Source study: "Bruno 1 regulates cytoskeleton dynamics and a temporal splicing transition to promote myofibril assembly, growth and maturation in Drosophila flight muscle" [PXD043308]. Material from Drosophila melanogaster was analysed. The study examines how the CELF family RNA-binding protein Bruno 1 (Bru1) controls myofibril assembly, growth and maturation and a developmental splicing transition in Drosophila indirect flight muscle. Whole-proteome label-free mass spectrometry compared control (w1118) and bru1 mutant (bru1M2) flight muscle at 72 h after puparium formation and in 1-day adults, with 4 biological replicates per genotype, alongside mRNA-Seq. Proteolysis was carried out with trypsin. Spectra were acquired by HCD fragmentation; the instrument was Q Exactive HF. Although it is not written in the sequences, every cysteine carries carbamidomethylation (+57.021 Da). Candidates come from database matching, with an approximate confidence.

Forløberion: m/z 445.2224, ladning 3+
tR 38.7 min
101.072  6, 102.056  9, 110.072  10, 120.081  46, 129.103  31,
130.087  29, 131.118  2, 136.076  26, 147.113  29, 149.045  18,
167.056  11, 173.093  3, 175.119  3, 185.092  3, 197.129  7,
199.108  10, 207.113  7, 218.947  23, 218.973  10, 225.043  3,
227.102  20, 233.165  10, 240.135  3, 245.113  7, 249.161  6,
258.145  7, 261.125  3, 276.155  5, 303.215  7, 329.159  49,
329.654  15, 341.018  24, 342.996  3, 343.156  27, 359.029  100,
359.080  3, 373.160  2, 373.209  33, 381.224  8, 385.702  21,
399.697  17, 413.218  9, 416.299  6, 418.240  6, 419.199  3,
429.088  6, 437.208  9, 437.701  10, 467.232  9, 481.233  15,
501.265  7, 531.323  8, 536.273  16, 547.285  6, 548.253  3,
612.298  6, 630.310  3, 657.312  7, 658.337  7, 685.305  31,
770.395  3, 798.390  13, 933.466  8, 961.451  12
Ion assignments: y1 +K (147.113), y2 +E (276.155), y3 +P (373.209), y4 +Y (536.273), b3 +FDR (419.199), b4 +E (548.253), b5 +H (685.305), b5^2+ (343.156), b6 +L (798.390), b6^2+ (399.697), b7 +Y (961.451), b7^2+ (481.233), y1-H2O (129.103), y1-NH3 (130.087), y2-H2O (258.145), a5 (657.312), a6 (770.395), E immonium (102.056), H immonium (110.072), F immonium (120.081), Y immonium (136.076)
Sequence: FDREHLYPEK
Certainty: confident, 99%
Alternatives: nothing close
Modifications: none
Theoretical neutral mass: 1332.6463 Da
Error: -0.7 ppm
Backbone bonds with an ion: 7 of 9
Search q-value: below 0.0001
Source protein: Short-chain specific acyl-CoA dehydrogenase, mitochondrial (Arc42, Q9VDT1)
Protein's organism: Drosophila melanogaster